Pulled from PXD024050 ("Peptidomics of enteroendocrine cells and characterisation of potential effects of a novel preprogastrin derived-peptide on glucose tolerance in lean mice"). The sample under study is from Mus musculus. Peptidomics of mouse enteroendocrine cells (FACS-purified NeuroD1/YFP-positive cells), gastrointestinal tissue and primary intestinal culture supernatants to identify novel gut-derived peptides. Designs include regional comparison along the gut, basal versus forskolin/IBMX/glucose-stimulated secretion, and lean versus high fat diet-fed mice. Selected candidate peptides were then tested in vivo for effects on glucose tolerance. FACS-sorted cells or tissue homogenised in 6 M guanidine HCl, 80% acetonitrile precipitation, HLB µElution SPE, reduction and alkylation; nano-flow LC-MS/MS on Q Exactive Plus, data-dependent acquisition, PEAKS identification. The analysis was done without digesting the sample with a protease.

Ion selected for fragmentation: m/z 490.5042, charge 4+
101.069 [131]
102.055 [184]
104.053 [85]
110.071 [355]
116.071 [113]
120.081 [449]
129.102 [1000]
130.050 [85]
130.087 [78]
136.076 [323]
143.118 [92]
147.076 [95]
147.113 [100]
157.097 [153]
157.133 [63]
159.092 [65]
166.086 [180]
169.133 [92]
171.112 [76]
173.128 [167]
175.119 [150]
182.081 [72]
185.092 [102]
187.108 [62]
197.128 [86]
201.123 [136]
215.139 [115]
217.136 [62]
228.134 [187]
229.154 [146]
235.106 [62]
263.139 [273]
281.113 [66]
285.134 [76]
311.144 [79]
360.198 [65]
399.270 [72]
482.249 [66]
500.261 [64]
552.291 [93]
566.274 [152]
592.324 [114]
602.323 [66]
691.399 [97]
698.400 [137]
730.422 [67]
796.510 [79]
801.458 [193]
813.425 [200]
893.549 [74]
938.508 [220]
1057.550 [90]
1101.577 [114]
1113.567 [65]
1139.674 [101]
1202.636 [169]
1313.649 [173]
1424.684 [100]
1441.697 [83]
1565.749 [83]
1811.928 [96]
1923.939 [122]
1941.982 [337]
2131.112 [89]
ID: KEELEQTYHAKLENAR (99%)
Calculated mass: 1957.9858 Da; Explained intensity: 25%; Cleavages seen: 8 of 15; Taxon: Mus musculus; Precursor neutral mass: 1957.988 Da; Order not fixed by the main ion series: K1-Q6, L12-E13, N14-A15
Assigned peaks:
imm E: 102.06
imm H: 110.07
imm Y: 136.08
y1: 175.12
b3-H2O 2+: 185.09
y3: 360.20
internal YHAK: 500.26
y5: 602.32
y6: 730.42
y7: 801.46
y8: 938.51
y9: 1101.58
y10: 1202.64
y11-NH3: 1313.65